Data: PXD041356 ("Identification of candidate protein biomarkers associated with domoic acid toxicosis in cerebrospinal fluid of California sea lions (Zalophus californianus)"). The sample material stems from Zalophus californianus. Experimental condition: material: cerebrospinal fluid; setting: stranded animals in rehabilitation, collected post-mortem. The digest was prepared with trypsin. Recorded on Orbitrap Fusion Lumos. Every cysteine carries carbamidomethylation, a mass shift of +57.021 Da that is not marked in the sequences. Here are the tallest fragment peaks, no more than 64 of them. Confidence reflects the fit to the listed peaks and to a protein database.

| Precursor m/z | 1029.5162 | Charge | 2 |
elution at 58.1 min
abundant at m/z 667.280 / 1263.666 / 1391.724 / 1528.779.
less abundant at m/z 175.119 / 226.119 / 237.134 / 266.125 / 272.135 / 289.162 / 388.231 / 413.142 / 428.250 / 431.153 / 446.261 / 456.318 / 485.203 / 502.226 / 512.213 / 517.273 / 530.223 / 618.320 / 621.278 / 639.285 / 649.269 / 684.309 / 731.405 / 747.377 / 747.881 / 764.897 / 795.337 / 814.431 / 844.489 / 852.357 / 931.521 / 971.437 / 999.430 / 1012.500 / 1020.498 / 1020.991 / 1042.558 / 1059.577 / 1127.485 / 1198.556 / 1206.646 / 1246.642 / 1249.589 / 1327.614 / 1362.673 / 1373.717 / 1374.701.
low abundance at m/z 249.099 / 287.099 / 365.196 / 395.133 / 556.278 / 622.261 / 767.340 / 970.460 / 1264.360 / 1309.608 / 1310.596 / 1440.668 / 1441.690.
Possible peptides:
  SGGGGDVHQGFQSLLTEVNR - 0.90
PTMs: none; Calculated monoisotopic mass: 2056.9926 Da; Order not fixed by the main ion series: S1-D6
Peak annotations: 175.12 y1; 237.13 internal VH; 266.13 internal HQ; 272.14 y2-NH3; 287.10 internal GGGD; 289.16 y2; 365.20 internal VHQ; 388.23 y3; 413.14 b6-H2O; 431.15 b6; 502.23 a7; 512.21 b7-H2O; 517.27 y4; 530.22 b7; 618.32 y5; 639.29 a8; 649.27 b8-H2O; 667.28 b8; 731.41 y6; 764.90 y13++; 767.34 a9; 795.34 b9; 814.43 y14++; 844.49 y7; 852.36 b10; 931.52 y8; 971.44 a11; 999.43 b11; 1020.50 precursor-H2O++; 1020.99 precursor-NH3++; 1042.56 y9-NH3; 1059.58 y9; 1127.49 b12; 1206.65 y10; 1246.64 y11-NH3; 1263.67 y11; 1327.61 b14; 1373.72 y12-H2O; 1374.70 y12-NH3; 1391.72 y12; 1528.78 y13